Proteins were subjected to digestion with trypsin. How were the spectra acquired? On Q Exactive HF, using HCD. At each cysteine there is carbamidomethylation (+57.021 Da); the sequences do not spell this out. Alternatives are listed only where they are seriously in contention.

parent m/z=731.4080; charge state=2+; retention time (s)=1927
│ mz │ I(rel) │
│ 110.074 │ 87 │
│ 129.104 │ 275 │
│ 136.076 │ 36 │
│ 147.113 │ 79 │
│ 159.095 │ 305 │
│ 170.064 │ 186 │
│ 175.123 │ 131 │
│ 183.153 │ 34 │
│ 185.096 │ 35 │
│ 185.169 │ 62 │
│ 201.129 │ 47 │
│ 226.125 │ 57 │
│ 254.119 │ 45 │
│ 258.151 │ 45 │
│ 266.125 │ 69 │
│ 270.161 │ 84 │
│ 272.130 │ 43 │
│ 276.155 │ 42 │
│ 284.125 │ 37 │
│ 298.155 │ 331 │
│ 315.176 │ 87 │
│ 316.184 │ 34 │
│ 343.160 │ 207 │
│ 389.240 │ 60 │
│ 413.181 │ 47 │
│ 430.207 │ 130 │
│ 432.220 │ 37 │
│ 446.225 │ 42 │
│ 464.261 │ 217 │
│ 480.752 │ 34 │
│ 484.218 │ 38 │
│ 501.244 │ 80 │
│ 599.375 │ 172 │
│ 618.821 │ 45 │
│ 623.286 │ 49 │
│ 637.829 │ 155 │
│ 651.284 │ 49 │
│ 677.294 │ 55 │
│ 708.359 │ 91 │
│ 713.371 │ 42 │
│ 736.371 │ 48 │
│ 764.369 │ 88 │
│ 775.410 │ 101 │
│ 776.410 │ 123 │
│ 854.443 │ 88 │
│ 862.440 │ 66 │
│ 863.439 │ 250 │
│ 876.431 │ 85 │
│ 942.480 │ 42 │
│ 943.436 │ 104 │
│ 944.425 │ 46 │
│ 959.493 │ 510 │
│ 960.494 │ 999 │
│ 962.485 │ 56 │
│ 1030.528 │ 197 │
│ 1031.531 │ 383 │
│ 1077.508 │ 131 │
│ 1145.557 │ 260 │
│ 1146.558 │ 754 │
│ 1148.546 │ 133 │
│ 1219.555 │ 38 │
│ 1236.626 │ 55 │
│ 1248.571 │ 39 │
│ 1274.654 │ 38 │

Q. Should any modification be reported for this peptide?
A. None.

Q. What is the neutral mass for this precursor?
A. 1460.801 Da, which is the difference m/z − 1.00728 multiplied by 2.

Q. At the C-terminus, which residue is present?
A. Lysine, K.

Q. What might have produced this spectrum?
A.
1. HQQEQLVPILEK: 0.99

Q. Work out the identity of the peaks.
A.
imm H: 110.07
y1: 147.11
b2: 266.13
y2: 276.16
y3: 389.24
b7 2+: 432.22
b8 2+: 480.75
y5: 599.38
a5: 623.29
b5: 651.28
a6: 736.37
b6: 764.37
b7: 863.44
b8-H2O: 942.48
b8: 960.49

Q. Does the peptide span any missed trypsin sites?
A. The peptide contains none.